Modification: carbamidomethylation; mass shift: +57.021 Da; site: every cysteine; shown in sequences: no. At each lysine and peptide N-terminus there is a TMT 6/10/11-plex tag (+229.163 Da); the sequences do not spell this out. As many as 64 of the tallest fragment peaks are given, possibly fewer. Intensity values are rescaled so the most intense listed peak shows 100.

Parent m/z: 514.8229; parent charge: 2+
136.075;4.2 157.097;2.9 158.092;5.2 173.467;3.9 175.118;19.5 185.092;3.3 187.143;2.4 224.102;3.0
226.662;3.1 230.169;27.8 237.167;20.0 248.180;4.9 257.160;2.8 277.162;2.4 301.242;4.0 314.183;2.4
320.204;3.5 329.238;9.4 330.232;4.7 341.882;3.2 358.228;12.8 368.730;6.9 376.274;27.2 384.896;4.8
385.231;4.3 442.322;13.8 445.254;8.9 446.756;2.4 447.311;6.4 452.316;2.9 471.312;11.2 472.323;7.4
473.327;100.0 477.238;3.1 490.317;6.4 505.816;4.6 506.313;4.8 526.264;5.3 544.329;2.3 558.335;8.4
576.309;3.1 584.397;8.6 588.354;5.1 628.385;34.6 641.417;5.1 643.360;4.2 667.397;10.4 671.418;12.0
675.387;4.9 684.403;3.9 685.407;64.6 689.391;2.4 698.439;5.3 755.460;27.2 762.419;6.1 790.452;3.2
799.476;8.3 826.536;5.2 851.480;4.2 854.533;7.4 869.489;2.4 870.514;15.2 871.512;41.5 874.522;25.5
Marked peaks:
158.092 → y1-NH3
175.118 → y1
230.169 → tag ion
257.160 → y2-NH3
314.183 → y3-NH3
330.232 → a1
358.228 → b1
445.254 → y5
471.312 → b2
505.816 → p-H2O++
506.313 → p-NH3++
558.335 → y6
584.397 → b3
641.417 → b4
671.418 → y7
698.439 → b5
755.460 → b6
826.536 → a7
854.533 → b7
Best match: QLLGGGVR (confidence 0.99)
Molecular formula: C42[13C]4H82N13[15N]O12; Precursor mass error: -2.8 ppm; Protein match: WD40 repeat-containing protein (CTHT_0054880, G0SBV0); Position in protein: 212-219; Measured neutral mass: 1027.631 Da
Looks chimeric with: VLADGPSSDPK/3 at m/z 515.29, with y1 376.274, b2 442.322, y2 473.327, y3 588.354, b4 628.385, y4 675.387, b5 685.407, y5 762.419, b7 869.489

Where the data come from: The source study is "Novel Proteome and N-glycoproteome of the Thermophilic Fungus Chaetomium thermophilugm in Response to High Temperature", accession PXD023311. Taxon: Thermochaetoides thermophila. Sample details: strain: CGMCC 3.17990; material: mycelium; medium: CCM medium; time: 3 days growth; temperature: 30, 50 and 55 °C mixed in one TMT set; fraction: 11. The peptides come from proteins digested with trypsin. Fragmentation by HCD; spectra measured on Q Exactive Plus.